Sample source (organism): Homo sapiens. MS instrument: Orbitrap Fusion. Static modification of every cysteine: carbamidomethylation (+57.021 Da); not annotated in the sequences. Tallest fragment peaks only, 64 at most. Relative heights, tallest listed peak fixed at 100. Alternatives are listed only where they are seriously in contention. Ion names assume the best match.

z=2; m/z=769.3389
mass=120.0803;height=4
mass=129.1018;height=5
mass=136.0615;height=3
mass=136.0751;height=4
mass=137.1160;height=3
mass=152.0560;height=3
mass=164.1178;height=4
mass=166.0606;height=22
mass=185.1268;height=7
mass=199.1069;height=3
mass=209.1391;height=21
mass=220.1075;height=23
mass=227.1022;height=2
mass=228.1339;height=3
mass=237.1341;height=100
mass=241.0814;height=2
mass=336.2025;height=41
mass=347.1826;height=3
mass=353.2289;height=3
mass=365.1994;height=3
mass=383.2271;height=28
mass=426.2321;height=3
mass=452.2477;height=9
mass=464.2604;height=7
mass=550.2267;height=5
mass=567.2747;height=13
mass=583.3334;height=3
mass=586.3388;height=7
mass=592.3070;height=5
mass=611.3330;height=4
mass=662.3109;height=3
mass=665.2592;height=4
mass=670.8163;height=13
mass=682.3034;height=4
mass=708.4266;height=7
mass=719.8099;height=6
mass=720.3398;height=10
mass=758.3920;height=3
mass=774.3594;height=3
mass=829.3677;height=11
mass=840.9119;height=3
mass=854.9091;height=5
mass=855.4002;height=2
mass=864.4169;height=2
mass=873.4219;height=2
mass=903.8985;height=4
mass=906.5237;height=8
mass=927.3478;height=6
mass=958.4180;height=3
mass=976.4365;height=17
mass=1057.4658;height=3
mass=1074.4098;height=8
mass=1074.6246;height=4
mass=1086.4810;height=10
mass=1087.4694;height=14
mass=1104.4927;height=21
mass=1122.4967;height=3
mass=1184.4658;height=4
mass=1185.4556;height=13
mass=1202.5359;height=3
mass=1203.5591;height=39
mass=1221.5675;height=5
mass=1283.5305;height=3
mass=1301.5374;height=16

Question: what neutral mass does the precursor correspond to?
1536.663 Da, calculated as (m/z − 1.00728) × 2.

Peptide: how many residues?
Length: 12 residues.

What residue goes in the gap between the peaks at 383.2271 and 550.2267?
It works out to 166.9996, which fits serine (S) with phosphorylation (residue mass 166.9984).

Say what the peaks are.
185.1268 (y(1)), 383.2271 (y(3)), 550.2267 (y(4)), 665.2592 (y(5)), 927.3478 (y(7)), 1074.4098 (y(8)), 1301.5374 (y(10)), 719.8099 (y(11)(2+)), 237.1341 (b(2)), 336.2025 (b(3)), 464.2604 (b(4)), 611.3330 (b(5)), 758.3920 (b(6)), 873.4219 (b(7)), 452.2477 (y(4)-H3PO4), 567.2747 (y(5)-H3PO4), 682.3034 (y(6)-H3PO4), 829.3677 (y(7)-H3PO4), 976.4365 (y(8)-H3PO4), 1104.4927 (y(9)-H3PO4), 1184.4658 (y(9)-H2O), 1185.4556 (y(9)-NH3), 1203.5591 (y(10)-H3PO4), 1283.5305 (y(10)-H2O), 670.8163 (y(11)-H3PO4(2+)), 855.4002 (b(7)-H2O), 1057.4658 (b(9)-H3PO4), 209.1391 (a(2)), 583.3334 (a(5)), 720.3398 (prec-H3PO4(2+)), 199.1069 (int. PT), 228.1339 (int. VQ), 120.0803 (immonium F)

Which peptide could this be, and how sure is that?
VHVQFFDDS[+79.9663]PTR[+10.0083]
Chance of being right: 0.99

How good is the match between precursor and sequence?
The calculated m/z comes out at 769.3392, for an error of -0.3 ppm.

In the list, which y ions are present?
y1, y3, y4, y5, y7, y8, y10 and y11.

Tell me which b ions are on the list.
b2, b3, b4, b5, b6 and b7.

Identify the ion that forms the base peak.
You are looking at b(2) at m/z 237.1341, which corresponds to the first 2 residues (VH), charge 1+.